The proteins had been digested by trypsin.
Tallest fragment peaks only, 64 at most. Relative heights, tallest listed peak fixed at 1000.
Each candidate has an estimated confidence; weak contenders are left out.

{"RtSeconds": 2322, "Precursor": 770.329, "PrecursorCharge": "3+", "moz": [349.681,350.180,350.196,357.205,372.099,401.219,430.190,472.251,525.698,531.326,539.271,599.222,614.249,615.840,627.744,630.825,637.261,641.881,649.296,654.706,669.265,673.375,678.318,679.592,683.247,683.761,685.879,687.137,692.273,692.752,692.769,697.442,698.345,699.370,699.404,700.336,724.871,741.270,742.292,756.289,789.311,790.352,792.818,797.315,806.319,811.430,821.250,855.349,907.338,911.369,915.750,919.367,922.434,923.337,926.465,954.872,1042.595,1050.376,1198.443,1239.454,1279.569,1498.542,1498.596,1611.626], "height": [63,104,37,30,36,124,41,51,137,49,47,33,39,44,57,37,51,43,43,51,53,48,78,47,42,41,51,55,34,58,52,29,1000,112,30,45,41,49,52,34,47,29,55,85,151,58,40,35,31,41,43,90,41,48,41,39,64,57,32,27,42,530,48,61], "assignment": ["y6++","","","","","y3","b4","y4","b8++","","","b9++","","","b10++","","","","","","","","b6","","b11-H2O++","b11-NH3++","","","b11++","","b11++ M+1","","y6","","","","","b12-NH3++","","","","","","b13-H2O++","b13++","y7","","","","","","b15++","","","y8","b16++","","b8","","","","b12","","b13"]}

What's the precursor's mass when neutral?
That works out to 2307.965 Da: (m/z − 1.00728) × 3.

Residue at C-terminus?
The residue is arginine (R).

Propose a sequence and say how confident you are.
KEDGTFY(ph)EFGEDIPEAPER [99%]

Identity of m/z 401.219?
At m/z 401.219 the ion is y3, which denotes the last 3 residues (PER), charge 1+.

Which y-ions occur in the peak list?
y3, y4, y6, y7 and y8.